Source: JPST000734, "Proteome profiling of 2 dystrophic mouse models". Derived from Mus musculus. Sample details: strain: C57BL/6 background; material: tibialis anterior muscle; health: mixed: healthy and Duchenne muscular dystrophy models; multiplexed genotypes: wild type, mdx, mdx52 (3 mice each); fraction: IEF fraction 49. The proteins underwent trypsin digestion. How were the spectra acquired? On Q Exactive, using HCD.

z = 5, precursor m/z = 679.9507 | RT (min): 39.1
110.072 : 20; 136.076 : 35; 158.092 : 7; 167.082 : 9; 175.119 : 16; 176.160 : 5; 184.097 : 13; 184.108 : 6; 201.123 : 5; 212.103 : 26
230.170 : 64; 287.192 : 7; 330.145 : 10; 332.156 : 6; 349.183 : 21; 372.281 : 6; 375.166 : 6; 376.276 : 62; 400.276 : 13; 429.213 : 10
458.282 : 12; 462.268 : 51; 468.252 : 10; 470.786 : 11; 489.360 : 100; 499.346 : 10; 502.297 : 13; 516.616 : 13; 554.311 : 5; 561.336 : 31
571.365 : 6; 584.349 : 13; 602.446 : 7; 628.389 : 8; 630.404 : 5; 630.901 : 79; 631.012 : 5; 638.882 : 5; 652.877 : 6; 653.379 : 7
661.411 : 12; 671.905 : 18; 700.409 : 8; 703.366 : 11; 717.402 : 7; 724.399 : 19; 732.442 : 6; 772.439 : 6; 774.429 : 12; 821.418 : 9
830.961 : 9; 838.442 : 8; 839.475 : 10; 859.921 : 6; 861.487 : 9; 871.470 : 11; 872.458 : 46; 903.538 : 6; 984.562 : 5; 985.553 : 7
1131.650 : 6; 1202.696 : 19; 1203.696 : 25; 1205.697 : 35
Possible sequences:
* (tmt)-HK(tmt)TDLNHENLK(succ)GGDDLDPNYVLSSR, 80%
* another sequence or form, 20%
Observed mass: 3394.717 Da
Annotated peaks: {"230.17": "cleaved tag", "462.27": "y4", "136.08": "Y immonium", "561.34": "y5", "349.18": "y3", "110.07": "H immonium", "724.40": "y6", "175.12": "y1", "516.62": "b9^3", "584.35": "b6^2", "470.79": "b4^2", "468.25": "y8^2", "830.96": "b10^2", "821.42": "y7-17", "838.44": "y7", "158.09": "y1-17", "653.38": "b7^2 M+1", "717.40": "b8^2", "652.88": "b7^2", "332.16": "y3-17", "375.17": "int PNY", "554.31": "b10^3"}